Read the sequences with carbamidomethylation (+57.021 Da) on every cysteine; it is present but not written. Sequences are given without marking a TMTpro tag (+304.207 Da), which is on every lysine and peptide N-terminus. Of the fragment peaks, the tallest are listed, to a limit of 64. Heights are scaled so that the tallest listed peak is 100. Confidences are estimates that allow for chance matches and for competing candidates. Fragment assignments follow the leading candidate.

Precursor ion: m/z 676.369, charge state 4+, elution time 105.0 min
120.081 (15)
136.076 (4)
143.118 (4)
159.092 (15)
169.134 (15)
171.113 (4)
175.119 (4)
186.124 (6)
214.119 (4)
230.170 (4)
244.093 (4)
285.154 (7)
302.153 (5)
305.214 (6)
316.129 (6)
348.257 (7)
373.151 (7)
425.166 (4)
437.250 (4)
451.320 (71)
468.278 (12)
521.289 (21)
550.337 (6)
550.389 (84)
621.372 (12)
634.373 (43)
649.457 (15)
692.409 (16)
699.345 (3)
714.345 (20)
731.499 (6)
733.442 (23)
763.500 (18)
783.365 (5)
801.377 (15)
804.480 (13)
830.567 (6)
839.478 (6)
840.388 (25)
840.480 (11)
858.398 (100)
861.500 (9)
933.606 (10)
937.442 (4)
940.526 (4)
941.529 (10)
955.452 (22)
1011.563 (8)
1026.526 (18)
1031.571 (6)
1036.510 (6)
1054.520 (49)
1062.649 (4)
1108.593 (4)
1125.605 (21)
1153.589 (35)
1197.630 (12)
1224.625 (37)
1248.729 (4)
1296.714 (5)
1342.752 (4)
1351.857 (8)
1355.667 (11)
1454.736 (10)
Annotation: 858.398 (b(5)); 550.389 (y(2)); 451.320 (y(1)); 1054.520 (b(7)); 1224.625 (b(9)); 1153.589 (b(8)); 840.388 (b(5)-18); 955.452 (b(6)); 714.345 (b(3)); 763.500 (y(4)); 1026.526 (a(7)); 801.377 (b(4)); 649.457 (y(3)); 159.092 (imm. W); 468.278 (b(1)); 1355.667 (b(10)); 933.606 (y(6)); 1454.736 (b(11)); 285.154 (int(GLN)); 373.151 (int(WEG)); 1036.510 (b(7)-18); 186.124 (int(NV-28)); 316.129 (int(WE)); 305.214 (intact tag); 783.365 (b(4)-18); 302.153 (int(VAM)); 937.442 (b(6)-18); 143.118 (int(VA-28)); 171.113 (int(VA)); 1062.649 (y(7)); 136.076 (imm. Y); 1248.729 (y(8)); 214.119 (int(NV))
Candidates: {"YMN(deam)SGPVVAMVWEGLNVVK": "98%"}
Mods: deamidation on N3
Calculated mass: 2701.4469 Da
Explained intensity: 67%
Bond coverage: 16 of 18
Species: Rattus norvegicus
Neutral mass: 2701.447 Da

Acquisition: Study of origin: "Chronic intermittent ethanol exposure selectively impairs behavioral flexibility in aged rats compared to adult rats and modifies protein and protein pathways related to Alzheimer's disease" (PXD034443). Source organism: Rattus norvegicus. Experimental condition: material: hippocampus; time: aged (70 weeks old at start); tmt mix: ethanol gavage and water gavage rats; fraction: 15. Proteins were cut into peptides with trypsin. Data were collected on Q Exactive HF.